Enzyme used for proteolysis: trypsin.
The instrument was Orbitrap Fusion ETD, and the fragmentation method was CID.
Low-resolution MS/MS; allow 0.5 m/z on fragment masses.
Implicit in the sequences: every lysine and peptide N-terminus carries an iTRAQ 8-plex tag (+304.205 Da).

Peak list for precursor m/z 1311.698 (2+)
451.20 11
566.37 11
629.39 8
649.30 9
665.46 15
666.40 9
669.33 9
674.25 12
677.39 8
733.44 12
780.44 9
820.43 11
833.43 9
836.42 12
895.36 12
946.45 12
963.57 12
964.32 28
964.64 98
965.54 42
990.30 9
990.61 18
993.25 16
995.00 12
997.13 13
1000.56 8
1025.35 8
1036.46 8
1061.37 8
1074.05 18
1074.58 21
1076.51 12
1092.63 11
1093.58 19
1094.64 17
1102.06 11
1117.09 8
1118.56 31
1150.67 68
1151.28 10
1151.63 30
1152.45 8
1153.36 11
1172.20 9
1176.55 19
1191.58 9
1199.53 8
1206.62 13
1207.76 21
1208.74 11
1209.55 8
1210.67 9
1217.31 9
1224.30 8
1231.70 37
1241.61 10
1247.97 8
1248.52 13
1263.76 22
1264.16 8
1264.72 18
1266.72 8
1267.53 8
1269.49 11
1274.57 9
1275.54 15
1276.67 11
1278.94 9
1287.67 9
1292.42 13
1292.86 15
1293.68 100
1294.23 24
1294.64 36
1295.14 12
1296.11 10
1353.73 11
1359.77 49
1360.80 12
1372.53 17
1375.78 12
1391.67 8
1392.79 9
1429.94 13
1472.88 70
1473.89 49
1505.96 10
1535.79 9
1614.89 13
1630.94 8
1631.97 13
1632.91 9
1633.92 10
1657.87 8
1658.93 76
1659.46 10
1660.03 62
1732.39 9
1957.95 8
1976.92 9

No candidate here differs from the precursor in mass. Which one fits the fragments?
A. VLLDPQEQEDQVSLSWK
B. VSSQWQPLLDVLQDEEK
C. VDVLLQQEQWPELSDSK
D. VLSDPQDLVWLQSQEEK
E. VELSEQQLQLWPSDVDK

VELSEQQLQLWPSDVDK, candidate E. Number of matched b and y ions: 4 for A, 3 for B, 2 for C, 2 for D and 18 for E.

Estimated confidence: very likely
What each peak is: 566.37 is y2; 665.46 is y3; 733.44 is b4; 780.44 is y4; 964.64 is y6; 965.54 is y6 M+1; 990.61 is b6; 1118.56 is b7; 1150.67 is y7; 1231.70 is b8; 1263.76 is y8; 1359.77 is b9; 1360.80 is b9 M+1; 1391.67 is y9; 1392.79 is y9 M+1; 1472.88 is b10; 1473.89 is b10 M+1; 1614.89 is y11-H2O; 1630.94 is a11; 1632.91 is y11; 1633.92 is y11 M+1; 1658.93 is b11; 1957.95 is b14; 1976.92 is y14